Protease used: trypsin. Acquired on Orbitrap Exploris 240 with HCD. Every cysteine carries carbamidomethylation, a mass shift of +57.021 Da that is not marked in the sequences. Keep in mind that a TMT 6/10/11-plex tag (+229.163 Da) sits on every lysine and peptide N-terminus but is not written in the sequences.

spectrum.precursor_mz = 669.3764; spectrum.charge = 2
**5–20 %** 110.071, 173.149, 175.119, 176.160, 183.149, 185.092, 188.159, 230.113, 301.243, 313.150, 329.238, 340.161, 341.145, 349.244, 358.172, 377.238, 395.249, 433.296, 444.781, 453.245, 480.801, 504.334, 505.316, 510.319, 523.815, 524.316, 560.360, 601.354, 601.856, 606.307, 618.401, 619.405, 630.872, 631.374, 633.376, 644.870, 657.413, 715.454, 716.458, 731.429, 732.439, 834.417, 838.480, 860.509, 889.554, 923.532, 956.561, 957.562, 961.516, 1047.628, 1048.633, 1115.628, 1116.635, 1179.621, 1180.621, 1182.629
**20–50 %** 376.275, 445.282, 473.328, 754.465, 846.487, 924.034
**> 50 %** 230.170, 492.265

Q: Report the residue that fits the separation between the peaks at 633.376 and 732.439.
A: gap=99.063; residue=valine (V); residue mass=99.068

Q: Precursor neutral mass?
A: Multiplying (m/z − 1.00728) by 2 gives a neutral mass of 1336.738 Da.

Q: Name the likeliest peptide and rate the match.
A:
1. FN(+0.98)NVEAGK	almost certain

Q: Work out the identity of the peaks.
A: tag ion 230.170; a1 349.244; y1 376.275; b1 377.238; y2 433.296; b2 492.265; y3 504.334; b3 606.307; y4 633.376; y5 732.439; b5 834.417; y6 846.487; y7 961.516